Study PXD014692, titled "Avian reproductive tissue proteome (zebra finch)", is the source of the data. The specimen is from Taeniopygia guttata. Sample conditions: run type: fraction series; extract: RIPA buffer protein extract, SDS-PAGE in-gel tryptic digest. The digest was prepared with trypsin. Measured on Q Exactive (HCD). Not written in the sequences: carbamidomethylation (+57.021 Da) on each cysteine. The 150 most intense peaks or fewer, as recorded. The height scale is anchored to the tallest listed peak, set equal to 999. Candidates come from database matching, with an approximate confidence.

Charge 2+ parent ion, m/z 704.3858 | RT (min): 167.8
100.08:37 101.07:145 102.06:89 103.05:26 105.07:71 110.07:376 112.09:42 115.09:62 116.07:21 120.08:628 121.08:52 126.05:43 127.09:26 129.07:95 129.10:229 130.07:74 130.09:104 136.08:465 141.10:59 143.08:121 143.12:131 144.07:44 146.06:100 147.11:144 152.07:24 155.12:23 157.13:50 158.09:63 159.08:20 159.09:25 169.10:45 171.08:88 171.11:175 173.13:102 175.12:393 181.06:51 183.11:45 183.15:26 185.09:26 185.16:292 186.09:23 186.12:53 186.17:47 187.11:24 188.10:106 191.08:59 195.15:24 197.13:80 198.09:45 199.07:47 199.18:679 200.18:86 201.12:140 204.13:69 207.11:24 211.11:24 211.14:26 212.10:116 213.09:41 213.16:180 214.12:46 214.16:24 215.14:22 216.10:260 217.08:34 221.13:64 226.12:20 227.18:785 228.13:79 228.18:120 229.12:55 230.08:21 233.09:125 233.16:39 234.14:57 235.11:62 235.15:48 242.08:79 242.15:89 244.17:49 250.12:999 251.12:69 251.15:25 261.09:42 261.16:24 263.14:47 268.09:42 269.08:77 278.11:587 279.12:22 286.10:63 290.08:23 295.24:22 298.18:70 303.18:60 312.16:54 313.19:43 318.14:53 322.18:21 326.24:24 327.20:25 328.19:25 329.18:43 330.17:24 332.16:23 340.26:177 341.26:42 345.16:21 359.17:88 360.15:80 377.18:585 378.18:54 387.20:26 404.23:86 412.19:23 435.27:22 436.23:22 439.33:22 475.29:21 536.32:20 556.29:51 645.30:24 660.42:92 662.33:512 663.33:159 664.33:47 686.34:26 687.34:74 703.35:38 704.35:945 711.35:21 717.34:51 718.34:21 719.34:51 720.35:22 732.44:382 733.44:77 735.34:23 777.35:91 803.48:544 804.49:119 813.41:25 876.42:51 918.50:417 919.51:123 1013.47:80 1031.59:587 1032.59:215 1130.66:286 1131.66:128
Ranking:
1. NYVLDAPVTFIR (confidence 99%)
Precursor mass error: +0.9 ppm
Share of listed intensity explained: 47%
Bonds covered: 8 of 11
Neutral mass: 1406.757 Da
Fragment assignments: R-17 immonium = 112.09; F immonium = 120.08; F immonium+i = 121.08; Y immonium = 136.08; AP-28 internal = 141.10; y(1)-17 = 158.09; AP internal = 169.10; VT-28 internal = 173.13; y(1) = 175.12; VT-18 internal = 183.11; VL-28 internal = 185.16; VL-28 internal+i = 186.17; PV internal = 197.13; VT internal = 201.12; VL internal = 213.16; LD internal = 229.12; FI-28 internal = 233.16; YV-28 internal = 235.15; a(2) = 250.12; a(2)+i = 251.12; b(2)-17 = 261.09; FI internal = 261.16; YV internal = 263.14; b(2) = 278.11; b(2)+i = 279.12; PVT internal = 298.18; VLD internal = 328.19; b(3)-18 = 359.17; b(3)-17 = 360.15; b(3) = 377.18; b(3)+i = 378.18; y(3) = 435.27; y(4) = 536.32; y(6) = 732.44; y(6)+i = 733.44; y(7) = 803.48; y(7)+i = 804.49; y(8) = 918.50; y(8)+i = 919.51; y(9) = 1031.59; y(9)+i = 1032.59; y(10) = 1130.66; y(10)+i = 1131.66